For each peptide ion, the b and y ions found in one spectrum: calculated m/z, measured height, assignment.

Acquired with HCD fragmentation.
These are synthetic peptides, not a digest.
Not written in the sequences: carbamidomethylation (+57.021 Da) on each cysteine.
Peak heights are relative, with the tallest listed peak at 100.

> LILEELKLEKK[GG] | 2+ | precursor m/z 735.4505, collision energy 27
227.175 (I=37) [b2]
261.156 (I=38) [y1]
340.259 (I=10) [b3]
389.251 (I=21) [y2]
469.302 (I=8) [b4]
501.303 (I=6) [y7^2+]
518.293 (I=12) [y3]
565.824 (I=14) [y8^2+]
598.345 (I=18) [b5]
622.366 (I=100) [y9^2+]
631.377 (I=27) [y4]
678.909 (I=24) [y10^2+]
711.429 (I=10) [b6]
759.472 (I=31) [y5]
839.524 (I=5) [b7]
872.556 (I=22) [y6]
952.608 (I=13) [b8]
1001.599 (I=22) [y7]
1081.650 (I=20) [b9]
1130.642 (I=30) [y8]
1209.745 (I=18) [b10]
1243.726 (I=41) [y9]

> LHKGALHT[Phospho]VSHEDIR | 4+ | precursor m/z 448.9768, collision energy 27
175.119 (I=11) [y1]
251.150 (I=69) [b2]
254.156 (I=3) [b5^2+]
288.203 (I=100) [y2]
335.169 (I=14) [y5^2+]
378.685 (I=12) [y6^2+]
379.227 (I=13) [b7^2+]
391.840 (I=24) [y9^3+]
403.230 (I=17) [y3]
421.212 (I=53) [b11^3+]
428.220 (I=12) [y7^2+]
464.226 (I=7) [b12^3+]
469.734 (I=40) [b8^2+]
472.221 (I=16) [y12^3+]
502.568 (I=17) [b13^3+]
507.304 (I=14) [b5]
514.919 (I=36) [y13^3+]
518.727 (I=6) [y8^2+]
532.273 (I=38) [y4]
560.605 (I=27) [y14^3+]
562.784 (I=5) [b10^2+]
587.256 (I=12) [y9^2+]
669.331 (I=5) [y5]
707.827 (I=9) [y12^2+]
756.363 (I=12) [y6]
938.461 (I=5) [b8]

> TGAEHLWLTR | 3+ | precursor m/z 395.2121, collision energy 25
159.076 (I=9) [b2]
175.119 (I=4) [y1]
248.611 (I=1) [b5^2+]
276.167 (I=6) [y2]
389.251 (I=15) [y3]
413.240 (I=23) [y6^2+]
477.761 (I=8) [y7^2+]
496.215 (I=5) [b5]
513.280 (I=24) [y8^2+]
541.791 (I=100) [y9^2+]
575.330 (I=31) [y4]
609.299 (I=1) [b6]
688.414 (I=17) [y5]
825.473 (I=5) [y6]

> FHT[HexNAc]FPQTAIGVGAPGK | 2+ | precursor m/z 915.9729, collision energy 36
147.113 (I=7) [y1]
204.134 (I=15) [y2]
285.135 (I=100) [b2]
301.187 (I=79) [y3]
372.224 (I=6) [y4]
429.246 (I=17) [y5]
528.314 (I=7) [y6]
585.336 (I=22) [y7]
698.420 (I=9) [y8]
769.457 (I=6) [y9]
870.504 (I=7) [y10]
998.563 (I=2) [y11]
1095.616 (I=39) [y12]
1242.684 (I=10) [y13]

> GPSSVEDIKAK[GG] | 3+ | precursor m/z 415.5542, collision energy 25
155.081 (I=100) [b2]
230.648 (I=4) [y3^2+]
242.114 (I=39) [b3]
261.156 (I=14) [y1]
287.190 (I=23) [y4^2+]
329.146 (I=10) [b4]
332.193 (I=29) [y2]
409.224 (I=6) [y6^2+]
428.214 (I=15) [b5]
458.759 (I=17) [y7^2+]
460.288 (I=48) [y3]
502.275 (I=6) [y8^2+]
545.791 (I=11) [y9^2+]
573.372 (I=36) [y4]
594.317 (I=10) [y10^2+]
672.284 (I=27) [b7]
688.399 (I=62) [y5]
785.368 (I=4) [b8]
817.441 (I=81) [y6]
916.510 (I=12) [y7]
984.500 (I=2) [b10]

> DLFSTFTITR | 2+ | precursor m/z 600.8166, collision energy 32
175.119 (I=10) [y1]
229.118 (I=56) [b2]
276.167 (I=8) [y2]
376.187 (I=11) [b3]
389.251 (I=7) [y3]
463.219 (I=2) [b4]
490.298 (I=25) [y4]
637.367 (I=38) [y5]
738.414 (I=43) [y6]
825.446 (I=100) [y7]
972.515 (I=64) [y8]

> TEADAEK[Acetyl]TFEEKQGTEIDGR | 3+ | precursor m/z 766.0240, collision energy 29
231.098 (I=74) [b2]
232.140 (I=42) [y2]
302.135 (I=13) [b3]
347.167 (I=3) [y3]
417.162 (I=6) [b4]
460.251 (I=3) [y4]
502.262 (I=5) [y9^2+]
566.783 (I=3) [y10^2+]
589.294 (I=5) [y5]
690.342 (I=3) [y6]
704.839 (I=13) [y12^2+]
747.363 (I=32) [y7]
755.363 (I=26) [y13^2+]
840.415 (I=30) [y14^2+]
875.422 (I=17) [y8]
904.937 (I=21) [y15^2+]
940.455 (I=42) [y16^2+]
997.969 (I=40) [y17^2+]
1003.517 (I=11) [y9]
1033.487 (I=100) [y18^2+]
1132.559 (I=10) [y10]
1261.602 (I=10) [y11]
1509.718 (I=5) [y13]

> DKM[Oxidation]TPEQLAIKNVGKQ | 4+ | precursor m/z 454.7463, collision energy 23
147.076 (I=25) [y1]
244.129 (I=8) [b2]
246.610 (I=4) [b4^2+]
273.156 (I=4) [y5^2+]
295.136 (I=6) [b5^2+]
324.206 (I=6) [y9^3+]
332.193 (I=10) [y3]
337.203 (I=4) [y6^2+]
359.657 (I=23) [b6^2+]
366.893 (I=12) [y10^3+]
393.745 (I=21) [y7^2+]
423.687 (I=19) [b7^2+]
429.264 (I=92) [y8^2+]
442.258 (I=35) [y12^3+]
480.229 (I=8) [b8^2+]
485.806 (I=100) [y9^2+]
492.212 (I=29) [b4]
545.304 (I=8) [y5]
549.835 (I=58) [y10^2+]
557.303 (I=4) [b15^3+]
614.356 (I=15) [y11^2+]
662.883 (I=15) [y12^2+]
673.399 (I=6) [y6]
693.358 (I=4) [b12^2+]
718.308 (I=12) [b6]
846.366 (I=10) [b7]

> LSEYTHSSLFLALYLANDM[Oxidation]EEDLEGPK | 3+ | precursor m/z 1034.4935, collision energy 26
244.166 (I=7) [y2]
301.187 (I=32) [y3]
543.314 (I=7) [y5]
583.280 (I=21) [b10^2+]
639.822 (I=21) [b11^2+]
675.340 (I=100) [b12^2+]
682.288 (I=17) [y12^2+]
731.336 (I=5) [b6]
731.882 (I=45) [b13^2+]
738.830 (I=7) [y13^2+]
813.414 (I=11) [b14^2+]
820.361 (I=8) [y14^2+]
916.426 (I=7) [y8]
1018.484 (I=9) [b9]
1063.461 (I=20) [y9]
1165.552 (I=23) [b10]
1178.488 (I=31) [y10]
1278.636 (I=23) [b11]
1292.531 (I=55) [y11]
1349.674 (I=68) [b12]
1363.568 (I=57) [y12]
1462.758 (I=37) [b13]
1476.652 (I=24) [y13]
1639.716 (I=11) [y14]
1738.905 (I=8) [b15]